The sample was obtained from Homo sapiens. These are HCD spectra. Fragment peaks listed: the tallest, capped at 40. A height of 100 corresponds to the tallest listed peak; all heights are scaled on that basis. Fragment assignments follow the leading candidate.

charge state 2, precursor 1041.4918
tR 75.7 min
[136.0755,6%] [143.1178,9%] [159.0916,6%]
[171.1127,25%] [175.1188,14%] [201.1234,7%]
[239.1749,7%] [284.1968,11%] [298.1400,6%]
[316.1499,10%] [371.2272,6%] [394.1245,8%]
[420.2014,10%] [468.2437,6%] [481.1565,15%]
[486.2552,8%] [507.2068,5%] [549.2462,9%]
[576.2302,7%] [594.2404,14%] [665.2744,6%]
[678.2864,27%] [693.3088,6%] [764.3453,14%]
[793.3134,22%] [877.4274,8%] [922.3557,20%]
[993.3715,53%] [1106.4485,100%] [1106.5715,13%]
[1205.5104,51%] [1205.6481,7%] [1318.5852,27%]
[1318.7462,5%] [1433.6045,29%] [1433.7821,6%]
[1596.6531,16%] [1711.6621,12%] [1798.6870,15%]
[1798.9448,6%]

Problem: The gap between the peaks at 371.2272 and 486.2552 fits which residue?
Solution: The gap comes to 115.0280. The residue that fits is aspartate (D), residue mass 115.0269.

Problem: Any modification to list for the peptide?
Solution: The answer is no.

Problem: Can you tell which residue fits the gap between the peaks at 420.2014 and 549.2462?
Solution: Taking the difference yields 129.0448, in agreement with glutamate (E), residue mass 129.0426.

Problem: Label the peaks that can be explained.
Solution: y1 = 175.12; y3 = 420.20; y4 = 549.25; y5 = 678.29; y6 = 793.31; y7 = 922.36; b2 = 171.11; b3 = 284.20; b4 = 371.23; b5 = 486.26; b7 = 764.35; b8 = 877.43; b5-H2O = 468.24; a2 = 143.12; int(LSD-H2O) = 298.14; int(LSD) = 316.15; int(DYD) = 394.12; int(SDYD) = 481.16; int(DYDL) = 507.21; immonium Y = 136.08

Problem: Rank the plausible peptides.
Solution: VALSDYDLVLAEDEEMNR (confidence 99%)

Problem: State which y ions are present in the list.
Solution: y1, y3, y4, y5, y6 and y7.